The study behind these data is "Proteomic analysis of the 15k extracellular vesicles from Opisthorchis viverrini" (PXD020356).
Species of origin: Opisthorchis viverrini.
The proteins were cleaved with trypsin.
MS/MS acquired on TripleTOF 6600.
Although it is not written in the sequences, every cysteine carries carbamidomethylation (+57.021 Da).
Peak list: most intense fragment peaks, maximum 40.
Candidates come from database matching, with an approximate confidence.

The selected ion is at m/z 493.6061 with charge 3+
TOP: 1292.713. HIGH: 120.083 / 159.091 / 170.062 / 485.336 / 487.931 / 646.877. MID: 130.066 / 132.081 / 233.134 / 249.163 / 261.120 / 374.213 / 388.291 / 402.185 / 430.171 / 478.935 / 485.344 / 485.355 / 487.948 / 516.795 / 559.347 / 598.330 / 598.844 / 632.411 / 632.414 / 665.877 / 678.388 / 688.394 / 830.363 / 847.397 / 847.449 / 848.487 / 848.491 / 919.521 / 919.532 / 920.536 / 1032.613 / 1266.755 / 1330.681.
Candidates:
1) WPYIATDFPLKK 99%
Modified residues: none; Formula: C74H107N15O17; Precursor error: -0.3 ppm; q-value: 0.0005; Protein match: Peptidase M60 domain-containing protein (X801_06948, A0A1S8WRW9); Location: 508-519; Organism: Opisthorchis viverrini; Measured neutral mass: 1477.796 Da; Order taken from the database: T6-D7, L10-K12
Peak annotations: 388.29 is y3; 485.34 is y4; 632.41 is y5; 848.49 is y7; 919.52 is y8; 1032.61 is y9; 598.33 is y10^2+; 1292.71 is y11; 646.88 is y11^2+; 847.40 is b7; 487.93 is precursor-17^3+; 120.08 is immonium F; 159.09 is immonium W